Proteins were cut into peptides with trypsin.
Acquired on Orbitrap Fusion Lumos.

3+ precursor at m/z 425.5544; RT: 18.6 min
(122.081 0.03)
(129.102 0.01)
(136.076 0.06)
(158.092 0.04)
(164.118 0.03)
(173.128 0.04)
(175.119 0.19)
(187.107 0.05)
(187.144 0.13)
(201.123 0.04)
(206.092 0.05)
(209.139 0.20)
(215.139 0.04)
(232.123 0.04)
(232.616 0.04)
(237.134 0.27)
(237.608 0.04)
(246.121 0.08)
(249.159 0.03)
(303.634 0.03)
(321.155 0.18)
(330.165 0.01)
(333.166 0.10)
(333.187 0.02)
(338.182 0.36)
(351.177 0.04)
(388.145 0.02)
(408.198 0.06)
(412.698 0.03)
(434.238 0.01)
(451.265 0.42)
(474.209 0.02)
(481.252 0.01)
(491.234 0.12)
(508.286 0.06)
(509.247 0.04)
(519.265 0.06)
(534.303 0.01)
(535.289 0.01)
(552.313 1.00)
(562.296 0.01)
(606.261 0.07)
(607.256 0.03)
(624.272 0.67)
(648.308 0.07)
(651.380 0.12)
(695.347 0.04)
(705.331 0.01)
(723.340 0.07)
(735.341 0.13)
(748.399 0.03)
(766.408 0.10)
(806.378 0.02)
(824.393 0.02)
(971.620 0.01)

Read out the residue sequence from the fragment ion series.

Precursor record: m/z 425.5544 | charge 3+ | neutral mass 1273.641 Da.

Stepping through the y ions from the C-terminus, beginning from water plus a proton (19.018):
y1 175.119: +156.101 = R
y2 338.182: +163.063 = Y
y3 451.265: +113.083 = L/I
y4 552.313: +101.048 = T
y5 651.380: +99.067 = V
y6 766.408: +115.028 = D
Last y ion to MH+: 508.24 = residues left unassigned

b-ion ladder, read starting at the N-terminus, from a single proton (1.007):
b2 237.134: +236.127 = possibly H + V (order not shown)
b3 351.177: +114.043 = N
b4 408.198: +57.021 = G
b5 509.247: +101.049 = T
b6 624.272: +115.025 = D
b7 723.340: +99.068 = V
b8 824.393: +101.053 = T
From the final b ion to the full peptide (MH+, water subtracted): 432.25 = residues left unassigned

That gives (236.127 Da)NGTDVTLYR; these steps do not settle the rest. Mass does not tell L from I, so L stands for either.

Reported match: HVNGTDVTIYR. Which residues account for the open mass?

236.127 = HV (calculated 236.127)
The whole peptide comes to 1273.641 Da, against 1273.641 measured.

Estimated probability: 0.99
Ions assigned: imm Y at 136.076, y1-NH3+ at 158.092, int VT-CO at 173.128, y1+ at 175.119, int TI-CO at 187.144, int VT at 201.123, a2+ at 209.139, int TI at 215.139, b2+ at 237.134, b5-H2O++ at 246.121, b6-H2O++ at 303.634, y2-NH3+ at 321.155, b3-H2O+ at 333.166, y2+ at 338.182, b3+ at 351.177, int NGTD at 388.145, b4+ at 408.198, b8++ at 412.698, y3+ at 451.265, a5+ at 481.252, b5-H2O+ at 491.234, b5+ at 509.247, y4-H2O+ at 534.303, y4-NH3+ at 535.289, y4+ at 552.313, b6-H2O+ at 606.261, b6+ at 624.272, y5+ at 651.380, a7+ at 695.347, b7-H2O+ at 705.331, b7+ at 723.340, y6-H2O+ at 748.399, y6+ at 766.408, b8-H2O+ at 806.378, b8+ at 824.393